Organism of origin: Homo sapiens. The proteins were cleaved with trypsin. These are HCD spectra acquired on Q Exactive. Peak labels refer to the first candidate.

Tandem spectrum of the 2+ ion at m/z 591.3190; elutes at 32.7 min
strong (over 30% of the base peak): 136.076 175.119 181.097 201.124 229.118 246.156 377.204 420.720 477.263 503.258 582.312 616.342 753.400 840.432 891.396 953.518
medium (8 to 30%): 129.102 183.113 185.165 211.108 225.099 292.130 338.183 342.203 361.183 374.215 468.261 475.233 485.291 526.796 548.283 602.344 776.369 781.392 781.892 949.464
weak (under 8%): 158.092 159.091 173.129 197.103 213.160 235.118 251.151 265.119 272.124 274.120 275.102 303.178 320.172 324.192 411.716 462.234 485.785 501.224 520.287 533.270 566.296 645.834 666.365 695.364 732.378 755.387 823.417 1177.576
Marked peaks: 175.12 [y1 +R], 303.18 [y2 +Q], 374.22 [y3 +A], 503.26 [y4 +Q(+0.98)], 616.34 [y5 +L], 753.40 [y6 +H], 377.20 [y6++], 840.43 [y7 +S], 420.72 [y7++], 953.52 [y8 +L], 477.26 [y8++], 526.80 [y9++ +V], 229.12 [b2 +EV], 342.20 [b3 +L], 566.30 [b5 +SH], 158.09 [y1-NH3], 411.72 [y7-H2O++], 468.26 [y8-H2O++], 211.11 [b2-H2O], 324.19 [b3-H2O], 548.28 [b5-H2O], 201.12 [a2], 582.31 [p-H2O++], 185.17 [int VL-CO], 197.10 [int SH-CO], 213.16 [int VL], 225.10 [int SH], 251.15 [int HL], 320.17 [int LSH-H2O], 338.18 [int LSH]
Peptide matches:
  EVLSHLQ(+0.98)AQR, confident
Mass error: +2.9 ppm | Bonds covered: 9 of 9 | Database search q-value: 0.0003 | From protein: Filensin (BFSP1, Q12934) | Protein positions: 230-239 | Precursor neutral mass: 1180.623 Da | Stretches of unproven order: none